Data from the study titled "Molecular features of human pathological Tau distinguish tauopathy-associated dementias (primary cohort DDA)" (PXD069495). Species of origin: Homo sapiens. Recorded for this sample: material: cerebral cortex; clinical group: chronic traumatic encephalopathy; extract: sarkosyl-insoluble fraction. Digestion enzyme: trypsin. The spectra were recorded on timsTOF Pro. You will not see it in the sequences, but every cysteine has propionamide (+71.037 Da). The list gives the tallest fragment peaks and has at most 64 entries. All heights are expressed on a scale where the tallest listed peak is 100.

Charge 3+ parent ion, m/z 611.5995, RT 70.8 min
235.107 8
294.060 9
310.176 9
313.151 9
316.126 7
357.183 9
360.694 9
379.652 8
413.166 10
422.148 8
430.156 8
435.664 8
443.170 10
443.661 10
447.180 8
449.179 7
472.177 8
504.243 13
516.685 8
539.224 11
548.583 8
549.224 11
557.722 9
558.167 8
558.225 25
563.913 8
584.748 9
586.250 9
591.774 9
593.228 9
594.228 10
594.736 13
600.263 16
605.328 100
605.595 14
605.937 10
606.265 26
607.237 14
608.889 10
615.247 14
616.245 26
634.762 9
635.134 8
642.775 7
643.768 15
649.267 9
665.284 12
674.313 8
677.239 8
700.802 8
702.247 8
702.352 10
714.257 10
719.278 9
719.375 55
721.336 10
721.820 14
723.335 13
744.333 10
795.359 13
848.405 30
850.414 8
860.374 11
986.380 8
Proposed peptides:
1) GADFLVTEVENGGSLGSK plus an iron(III) ion in place of three protons (+52.911 Da), site not determined - 40%
Precursor neutral mass: 1831.777 Da
Labelled peaks:
605.328: y_7
719.375: y_8 +N
848.405: y_9 +E
665.284: y_13++
721.820: y_14++ +L
795.359: y_15++ +F
504.243: b_5
702.352: y_8-NH3
607.237: y_12-NH3++
605.595: precursor-H2O+++
605.937: precursor-NH3+++
316.126: internal NGGS